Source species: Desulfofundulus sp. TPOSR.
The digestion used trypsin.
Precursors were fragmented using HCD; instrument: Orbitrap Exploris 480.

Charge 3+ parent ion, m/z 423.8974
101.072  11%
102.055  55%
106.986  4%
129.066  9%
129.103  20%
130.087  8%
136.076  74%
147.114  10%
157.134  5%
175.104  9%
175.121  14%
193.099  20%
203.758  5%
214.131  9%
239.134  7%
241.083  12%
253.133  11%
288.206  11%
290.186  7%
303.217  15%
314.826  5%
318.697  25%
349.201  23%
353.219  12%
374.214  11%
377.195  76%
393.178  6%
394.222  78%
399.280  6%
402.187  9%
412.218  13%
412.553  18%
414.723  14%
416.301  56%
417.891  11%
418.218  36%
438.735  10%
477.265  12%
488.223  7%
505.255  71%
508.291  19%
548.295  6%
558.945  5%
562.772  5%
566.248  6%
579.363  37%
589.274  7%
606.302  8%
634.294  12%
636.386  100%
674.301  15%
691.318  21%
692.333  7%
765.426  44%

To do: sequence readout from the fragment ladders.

Charge 3+ and m/z 423.8974 put the neutral mass of the precursor at 1268.670 Da.

With water plus a proton (19.018) as the starting point, the y ladder from the C-terminus reads:
y1 147.114: +128.096 = K
y2 303.217: +156.103 = R
y3 416.301: +113.084 = L/I
y4 579.363: +163.062 = Y
y5 636.386: +57.023 = G
y6 765.426: +129.040 = E
MH+ exceeds the last y ion by 504.25, corresponding to residues not identified by this step

From the N-terminus, the b series, with one proton (1.007) as its origin:
b2 214.131: +213.124 = a mass that would fit G + R, or N + V
b3 377.195: +163.064 = Y
b4 505.255: +128.060 = Q
b5 634.294: +129.039 = E
b6 691.318: +57.024 = G

From these steps alone: <213.124>YQEGYLRK. L stands for leucine or isoleucine, which have the same mass.

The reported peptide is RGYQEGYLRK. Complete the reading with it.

- RG: calculated 213.123, observed 213.124
Whole peptide: calculated 1268.663 Da, measured 1268.670.

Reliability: secure, 99%
What each peak is: 101.072 = Imm-Q, 102.055 = Imm-E, 129.103 = y1-H2O, 130.087 = y1-NH3, 136.076 = Imm-Y, 147.114 = y1, 214.131 = b2, 253.133 = b4^2, 290.186 = y4^2, 303.217 = y2, 318.697 = y5^2, 349.201 = a3, 374.214 = y6-H2O^2, 377.195 = b3, 416.301 = y3, 417.891 = parent-H2O^3, 418.218 = parent-NH3^3, 438.735 = y7-NH3^2, 488.223 = b4-NH3, 505.255 = b4, 579.363 = y4, 606.302 = a5, 634.294 = b5, 636.386 = y5, 691.318 = b6, 765.426 = y6